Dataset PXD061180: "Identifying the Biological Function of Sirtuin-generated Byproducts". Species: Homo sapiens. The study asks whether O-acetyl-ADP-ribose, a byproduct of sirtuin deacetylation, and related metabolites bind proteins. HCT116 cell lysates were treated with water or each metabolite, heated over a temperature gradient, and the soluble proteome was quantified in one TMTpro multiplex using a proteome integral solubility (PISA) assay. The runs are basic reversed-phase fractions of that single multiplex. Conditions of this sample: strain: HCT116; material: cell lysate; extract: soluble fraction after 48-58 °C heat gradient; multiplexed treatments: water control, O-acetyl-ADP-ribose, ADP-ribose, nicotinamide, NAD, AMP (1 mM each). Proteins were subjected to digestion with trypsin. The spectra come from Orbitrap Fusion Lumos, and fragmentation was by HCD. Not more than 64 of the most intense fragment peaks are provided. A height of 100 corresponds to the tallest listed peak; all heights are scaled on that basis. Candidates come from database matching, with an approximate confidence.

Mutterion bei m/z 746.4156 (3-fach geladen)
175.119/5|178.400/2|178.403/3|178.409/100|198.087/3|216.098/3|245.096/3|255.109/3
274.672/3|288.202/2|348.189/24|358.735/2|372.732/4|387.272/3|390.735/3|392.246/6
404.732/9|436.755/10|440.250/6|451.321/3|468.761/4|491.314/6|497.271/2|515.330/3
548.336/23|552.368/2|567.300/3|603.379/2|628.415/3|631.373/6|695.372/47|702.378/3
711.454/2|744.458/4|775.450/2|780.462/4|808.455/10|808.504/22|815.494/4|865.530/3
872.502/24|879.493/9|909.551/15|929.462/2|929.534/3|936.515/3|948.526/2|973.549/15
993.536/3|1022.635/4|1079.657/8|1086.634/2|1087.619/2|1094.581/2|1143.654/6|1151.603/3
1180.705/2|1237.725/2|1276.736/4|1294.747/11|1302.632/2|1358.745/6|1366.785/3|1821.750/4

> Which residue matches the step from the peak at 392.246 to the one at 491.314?
Between the peaks lies a gap of 99.068, matching valine (V), for which the residue mass is 99.068.

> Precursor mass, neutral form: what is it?
Evaluating 3 × (m/z − 1.00728) gives 2236.225 Da.

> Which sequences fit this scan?
[TMTpro]-SVGM[Oxidation]IAGGTGITPM[Oxidation]LQVIR
Estimated probability: 0.99
Other possibilities: none close

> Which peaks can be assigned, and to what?
y1 at 175.119, int. GGT-H2O at 198.087, int. GGT at 216.098, y2 at 288.202, y3 at 387.272, b1 at 392.246, y7^2+ at 436.755, b2 at 491.314, y4 at 515.330, b3 at 548.336, y5 at 628.415, b4-CH4SO at 631.373, b4 at 695.372, y6-CH4SO at 711.454, b5-CH4SO at 744.458, y6 at 775.450, a5 at 780.462, b5 at 808.455, y7-CH4SO at 808.504, b6-CH4SO at 815.494, y7 at 872.502, b6 at 879.493, y8-CH4SO at 909.551, b8-CH4SO at 929.534, b7 at 936.515, y8 at 973.549, b8 at 993.536, y9-CH4SO at 1022.635, y10-CH4SO at 1079.657, y9 at 1086.634, b9 at 1094.581, y10 at 1143.654, b10 at 1151.603, y11-CH4SO at 1180.705, y12-CH4SO at 1237.725, y13-CH4SO at 1294.747, y13 at 1358.745

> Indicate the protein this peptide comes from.
NADH-cytochrome b5 reductase 3 (CYB5R3, P00387), residues 174 to 192.

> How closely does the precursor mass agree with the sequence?
Taking 746.4154 as the calculated m/z, the error equals +0.3 ppm.

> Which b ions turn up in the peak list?
b1, b2, b3, b4, b5, b6, b7, b8, b9 and b10.